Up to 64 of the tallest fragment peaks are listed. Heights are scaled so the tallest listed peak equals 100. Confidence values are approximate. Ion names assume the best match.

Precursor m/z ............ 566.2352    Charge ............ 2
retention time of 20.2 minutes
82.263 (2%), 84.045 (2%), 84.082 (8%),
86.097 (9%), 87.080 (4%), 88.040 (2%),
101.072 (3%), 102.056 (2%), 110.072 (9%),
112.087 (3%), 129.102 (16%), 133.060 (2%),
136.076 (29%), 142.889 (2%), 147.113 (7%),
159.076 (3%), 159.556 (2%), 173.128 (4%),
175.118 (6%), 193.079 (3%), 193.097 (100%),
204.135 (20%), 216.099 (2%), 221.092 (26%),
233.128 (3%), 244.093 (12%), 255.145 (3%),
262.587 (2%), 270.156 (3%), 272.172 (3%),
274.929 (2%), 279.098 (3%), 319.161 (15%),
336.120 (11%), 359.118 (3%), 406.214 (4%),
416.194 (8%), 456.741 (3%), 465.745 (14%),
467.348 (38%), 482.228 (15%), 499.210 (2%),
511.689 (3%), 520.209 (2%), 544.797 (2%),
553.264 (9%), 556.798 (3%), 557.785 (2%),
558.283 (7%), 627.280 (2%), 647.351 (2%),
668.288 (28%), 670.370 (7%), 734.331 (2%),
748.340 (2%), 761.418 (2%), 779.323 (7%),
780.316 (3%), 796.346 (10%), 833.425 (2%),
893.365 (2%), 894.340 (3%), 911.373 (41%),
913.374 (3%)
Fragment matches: {"147.113": "y1 +K", "204.135": "y2 +G", "319.161": "y3 +D", "482.228": "y4 +Y", "553.264": "y5 +A", "668.288": "y6 +D", "796.346": "y7 +Q", "911.373": "y8 +D", "221.092": "b2 +GY", "336.120": "b3 +D", "129.102": "y1-H2O", "779.323": "y7-NH3", "893.365": "y8-H2O", "894.340": "y8-NH3", "193.097": "a2", "216.099": "int DQ-CO", "244.093": "int DQ", "279.098": "int YD", "359.118": "int DQD", "84.045": "Q-NH3 immonium", "84.082": "K-NH3 immonium", "88.040": "D immonium", "101.072": "Q immonium", "136.076": "Y immonium"}
Best candidate: GYDQDAYDGK [99%]
Modified residues: none
Calculated monoisotopic mass: 1130.4516 Da
Intensity explained: 67%
Observed mass: 1130.456 Da

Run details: The sample comes from Homo sapiens. The sample: strain: U2OS; extract: His10-SUMO-2 conjugate purification (denaturing). The fragments were produced by HCD.